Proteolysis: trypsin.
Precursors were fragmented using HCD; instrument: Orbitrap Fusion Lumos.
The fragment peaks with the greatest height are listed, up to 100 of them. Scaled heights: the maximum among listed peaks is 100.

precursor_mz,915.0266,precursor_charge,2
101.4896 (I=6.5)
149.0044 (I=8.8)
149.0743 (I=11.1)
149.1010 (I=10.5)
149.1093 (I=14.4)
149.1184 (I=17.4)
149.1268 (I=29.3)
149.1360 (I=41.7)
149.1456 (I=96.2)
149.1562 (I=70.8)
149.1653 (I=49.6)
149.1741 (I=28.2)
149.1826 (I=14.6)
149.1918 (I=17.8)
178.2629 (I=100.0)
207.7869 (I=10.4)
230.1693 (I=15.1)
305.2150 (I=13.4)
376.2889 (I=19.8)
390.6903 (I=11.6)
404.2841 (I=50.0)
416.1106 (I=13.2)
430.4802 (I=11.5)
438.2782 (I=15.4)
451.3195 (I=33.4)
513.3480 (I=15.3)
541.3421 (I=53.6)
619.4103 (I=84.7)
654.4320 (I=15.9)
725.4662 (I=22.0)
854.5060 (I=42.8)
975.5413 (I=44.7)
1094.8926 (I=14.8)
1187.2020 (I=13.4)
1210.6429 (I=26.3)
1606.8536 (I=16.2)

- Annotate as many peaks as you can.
  y1 +K(+304.21) 451.3195
y3 +PA 619.4103
y7 975.5413
b1 +(+304.21)-V 404.2841
b2 +H 541.3421
b3 +L 654.4320
b4 +A 725.4662
b5 +E 854.5060
b9 1210.6429
a1 376.2889
a2 513.3480
tag ion 305.2150

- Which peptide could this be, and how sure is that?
  (+304.21)-VHLAEPSGDPAK(+304.21) (99%)

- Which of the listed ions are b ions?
  b1, b2, b3, b4, b5 and b9.

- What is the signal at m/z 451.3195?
  m/z 451.3195: y1, the last residue (K), charge 1+.

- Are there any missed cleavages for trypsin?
  It has none.

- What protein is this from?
  14 kDa phosphohistidine phosphatase (Phpt1, Q9DAK9), residues 26 to 37.